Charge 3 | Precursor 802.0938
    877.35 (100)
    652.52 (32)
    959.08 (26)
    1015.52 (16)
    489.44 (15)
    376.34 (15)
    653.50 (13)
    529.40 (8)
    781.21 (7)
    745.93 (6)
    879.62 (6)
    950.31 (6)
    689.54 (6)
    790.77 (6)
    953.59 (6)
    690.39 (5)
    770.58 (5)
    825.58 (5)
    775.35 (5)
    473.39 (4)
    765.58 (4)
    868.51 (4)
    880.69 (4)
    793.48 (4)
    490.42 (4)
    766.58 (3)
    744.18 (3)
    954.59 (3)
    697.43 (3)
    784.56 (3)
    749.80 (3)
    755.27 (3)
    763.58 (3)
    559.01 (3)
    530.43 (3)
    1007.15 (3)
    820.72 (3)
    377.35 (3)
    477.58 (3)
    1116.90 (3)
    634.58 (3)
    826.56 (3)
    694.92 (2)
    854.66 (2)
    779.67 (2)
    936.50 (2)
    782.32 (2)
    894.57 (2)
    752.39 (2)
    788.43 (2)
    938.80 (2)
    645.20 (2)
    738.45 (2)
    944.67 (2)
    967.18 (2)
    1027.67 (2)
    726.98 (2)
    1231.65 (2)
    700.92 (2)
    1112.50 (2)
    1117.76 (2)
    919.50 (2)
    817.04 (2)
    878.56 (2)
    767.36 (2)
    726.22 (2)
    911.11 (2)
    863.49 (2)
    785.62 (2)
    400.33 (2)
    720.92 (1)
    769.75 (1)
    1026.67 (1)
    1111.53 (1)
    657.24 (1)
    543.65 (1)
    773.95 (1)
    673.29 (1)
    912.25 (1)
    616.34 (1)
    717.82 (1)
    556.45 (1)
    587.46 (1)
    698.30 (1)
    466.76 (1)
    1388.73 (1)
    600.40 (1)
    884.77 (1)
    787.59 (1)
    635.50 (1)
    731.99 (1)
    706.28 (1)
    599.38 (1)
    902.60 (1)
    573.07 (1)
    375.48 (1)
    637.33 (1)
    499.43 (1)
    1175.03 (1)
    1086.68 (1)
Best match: (+229.16)-AVEPAQQYDM(+15.99)FNIYIK(+229.16)
Confidence: near certain, 99%
Mass error: +1.9 ppm
Share of listed intensity explained: 52%
Backbone bonds with an ion: 10 of 15
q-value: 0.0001
Precursor neutral mass: 2403.260 Da
Order not shown by the fragments: A1-E3, P4-A5, D9-F11
Fragment annotation: b13^2 at 877.35, y3 at 652.52, y2 at 489.44, y1 at 376.34, y3 isotope at 653.50, b3 at 529.40, y5 at 879.62, b7 at 953.59, b6 at 825.58, y4 at 765.58, y5 isotope at 880.69, y2 isotope at 490.42, b7 isotope at 954.59, b5 at 697.43, b11^2 at 763.58, b8^2 at 559.01, b3 isotope at 530.43, y1 isotope at 377.35, b6 isotope at 826.56, y11^2 at 854.66, b5 isotope at 698.30

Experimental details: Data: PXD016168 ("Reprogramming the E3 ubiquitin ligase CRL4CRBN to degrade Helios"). The sample derives from Homo sapiens. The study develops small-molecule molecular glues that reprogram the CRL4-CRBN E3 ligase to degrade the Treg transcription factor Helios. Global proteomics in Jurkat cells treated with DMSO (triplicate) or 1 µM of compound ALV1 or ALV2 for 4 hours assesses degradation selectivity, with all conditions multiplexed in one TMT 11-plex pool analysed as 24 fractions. Enzyme used for proteolysis: trypsin. For these measurements the instrument was Orbitrap Fusion Lumos and fragmentation was done by CID. Fragment m/z values are accurate only to about 0.5.